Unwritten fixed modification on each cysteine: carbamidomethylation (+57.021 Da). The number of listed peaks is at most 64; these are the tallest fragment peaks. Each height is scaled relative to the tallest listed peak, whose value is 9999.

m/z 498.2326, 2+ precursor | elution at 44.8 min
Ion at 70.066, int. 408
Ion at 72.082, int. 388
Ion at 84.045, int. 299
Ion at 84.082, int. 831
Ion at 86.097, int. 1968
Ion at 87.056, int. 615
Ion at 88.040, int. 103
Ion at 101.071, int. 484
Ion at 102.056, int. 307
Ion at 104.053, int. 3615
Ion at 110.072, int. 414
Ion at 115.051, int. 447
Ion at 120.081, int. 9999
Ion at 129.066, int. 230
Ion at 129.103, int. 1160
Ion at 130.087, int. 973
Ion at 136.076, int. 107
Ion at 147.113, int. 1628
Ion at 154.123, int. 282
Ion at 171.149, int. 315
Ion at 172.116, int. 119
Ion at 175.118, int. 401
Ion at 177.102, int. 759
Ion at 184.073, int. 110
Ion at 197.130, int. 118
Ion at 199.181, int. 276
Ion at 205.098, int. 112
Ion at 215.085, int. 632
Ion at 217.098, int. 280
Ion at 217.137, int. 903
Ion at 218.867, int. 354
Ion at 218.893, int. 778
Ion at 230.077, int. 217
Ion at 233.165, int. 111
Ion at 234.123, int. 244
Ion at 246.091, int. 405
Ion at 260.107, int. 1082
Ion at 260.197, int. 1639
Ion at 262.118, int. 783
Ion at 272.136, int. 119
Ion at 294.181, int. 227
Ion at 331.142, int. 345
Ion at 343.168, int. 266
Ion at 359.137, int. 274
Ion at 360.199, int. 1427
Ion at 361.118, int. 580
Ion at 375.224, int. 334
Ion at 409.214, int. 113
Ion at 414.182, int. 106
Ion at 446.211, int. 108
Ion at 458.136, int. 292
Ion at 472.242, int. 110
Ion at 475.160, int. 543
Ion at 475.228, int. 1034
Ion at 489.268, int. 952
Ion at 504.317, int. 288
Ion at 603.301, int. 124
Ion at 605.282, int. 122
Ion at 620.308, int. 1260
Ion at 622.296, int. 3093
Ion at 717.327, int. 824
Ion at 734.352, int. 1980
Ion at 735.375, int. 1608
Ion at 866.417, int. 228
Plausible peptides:
1. GGFNMNDIK (almost certain)
Elemental formula: C42H66N12O14S; Intensity explained: 64%; Organism: Drosophila melanogaster; Observed mass: 994.451 Da; Order taken from the database: none
Assignments: 147.11 -> y1 | 260.20 -> y2 | 375.22 -> y3 | 489.27 -> y4 | 620.31 -> y5 | 734.35 -> y6 | 115.05 -> b2 | 262.12 -> b3 | 129.10 -> y1-18 | 130.09 -> y1-17 | 472.24 -> y4-17 | 717.33 -> y6-17 | 359.14 -> b4-17 | 87.06 -> a2 | 234.12 -> a3 | 177.10 -> int. GF-28 | 205.10 -> int. GF | 230.08 -> int. ND | 246.09 -> int. NM | 361.12 -> int. MND | 475.16 -> int. NMND | 84.08 -> imm(K-17) | 86.10 -> imm(L/I) | 88.04 -> imm(D) | 104.05 -> imm(M) | 120.08 -> imm(F)

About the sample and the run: Species: Drosophila melanogaster. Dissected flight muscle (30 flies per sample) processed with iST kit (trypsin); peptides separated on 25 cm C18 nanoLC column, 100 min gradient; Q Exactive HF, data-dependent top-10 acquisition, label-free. Sample conditions: material: flight muscle. The proteins underwent trypsin digestion. Instrument and fragmentation method: Q Exactive HF, HCD.